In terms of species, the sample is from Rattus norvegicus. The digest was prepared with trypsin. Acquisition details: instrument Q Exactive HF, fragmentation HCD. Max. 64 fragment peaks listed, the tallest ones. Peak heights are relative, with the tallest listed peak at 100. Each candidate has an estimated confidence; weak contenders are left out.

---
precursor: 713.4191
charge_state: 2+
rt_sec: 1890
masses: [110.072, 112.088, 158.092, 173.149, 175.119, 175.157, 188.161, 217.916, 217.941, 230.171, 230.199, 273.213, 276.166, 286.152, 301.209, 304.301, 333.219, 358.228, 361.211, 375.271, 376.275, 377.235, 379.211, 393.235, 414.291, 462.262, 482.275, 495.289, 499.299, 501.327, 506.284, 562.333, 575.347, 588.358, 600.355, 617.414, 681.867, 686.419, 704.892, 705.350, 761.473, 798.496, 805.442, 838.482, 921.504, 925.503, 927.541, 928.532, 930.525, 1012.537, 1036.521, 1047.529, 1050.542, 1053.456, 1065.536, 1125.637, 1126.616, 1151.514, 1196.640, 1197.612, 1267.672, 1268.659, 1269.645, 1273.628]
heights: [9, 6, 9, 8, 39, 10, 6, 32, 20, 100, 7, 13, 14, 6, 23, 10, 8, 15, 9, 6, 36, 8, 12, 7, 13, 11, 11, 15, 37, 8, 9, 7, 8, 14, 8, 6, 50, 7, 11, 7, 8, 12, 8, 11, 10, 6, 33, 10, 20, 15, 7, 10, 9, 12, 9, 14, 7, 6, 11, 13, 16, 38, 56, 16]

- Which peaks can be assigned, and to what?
  112.088 immonium R-NH3 | 158.092 y1-NH3 | 175.119 y1 | 230.171 tag ion | 273.213 a1 | 286.152 y2-NH3 | 301.209 b1 | 414.291 b2 | 482.275 y4-NH3 | 499.299 y4 | 501.327 b3 | 588.358 b4 | 798.496 b6 | 838.482 y7 | 925.503 y8 | 927.541 b7 | 1012.537 y9 | 1125.637 y10

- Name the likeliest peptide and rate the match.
  - [TMT6plex]-ALSSPIEPVQR | 99%